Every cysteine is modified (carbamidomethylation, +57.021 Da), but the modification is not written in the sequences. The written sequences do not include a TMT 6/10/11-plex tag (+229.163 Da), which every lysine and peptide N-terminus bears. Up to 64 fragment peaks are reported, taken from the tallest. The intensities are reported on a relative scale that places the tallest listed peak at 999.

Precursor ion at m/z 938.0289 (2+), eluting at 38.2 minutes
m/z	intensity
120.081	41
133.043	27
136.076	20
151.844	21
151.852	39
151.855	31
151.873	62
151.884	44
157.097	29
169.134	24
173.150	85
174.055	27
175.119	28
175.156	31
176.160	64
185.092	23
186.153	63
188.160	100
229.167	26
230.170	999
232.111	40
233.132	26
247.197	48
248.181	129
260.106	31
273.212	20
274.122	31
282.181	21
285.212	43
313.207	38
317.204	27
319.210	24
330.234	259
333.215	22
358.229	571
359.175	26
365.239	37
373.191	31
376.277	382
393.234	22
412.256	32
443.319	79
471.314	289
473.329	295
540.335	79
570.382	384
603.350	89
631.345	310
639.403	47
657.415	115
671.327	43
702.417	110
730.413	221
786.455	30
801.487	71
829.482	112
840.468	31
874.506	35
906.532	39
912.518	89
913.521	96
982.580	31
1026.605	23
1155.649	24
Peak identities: 376.277 -> y1 | 473.329 -> y2 | 570.382 -> y3 | 657.415 -> y4 | 786.455 -> y5 | 358.229 -> b1 | 471.314 -> b2 | 631.345 -> b3 | 730.413 -> b4 | 829.482 -> b5 | 639.403 -> y4-H2O | 982.580 -> y7-CH4SO | 912.518 -> b6-CH4SO | 330.234 -> a1 | 443.319 -> a2 | 603.350 -> a3 | 702.417 -> a4 | 801.487 -> a5 | 157.097 -> internal-SP-CO | 185.092 -> internal-SP | 232.111 -> internal-CV-CO | 260.106 -> internal-CV | 274.122 -> internal-IC | 359.175 -> internal-CVV | 373.191 -> internal-ICV | 133.043 -> immonium C(cam) | 230.170 -> cleaved tag | 913.521 -> b6-CH4SO isotope
Putative IDs: {"QICVVM(+15.99)LESPPK": "99%"}
Mods: oxidation on M6; Calculated mass: 1874.0411 Da; Mass error: +1.1 ppm; Matched intensity: 77%; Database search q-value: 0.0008; Observed mass: 1874.043 Da; Order not fixed by the main ion series: M6-L7

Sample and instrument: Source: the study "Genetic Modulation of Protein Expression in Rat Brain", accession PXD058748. Sample from Rattus norvegicus. Sample details: material: whole brain. The digestion used trypsin. Mass spectrometer: Orbitrap Fusion. Fragmentation method: HCD.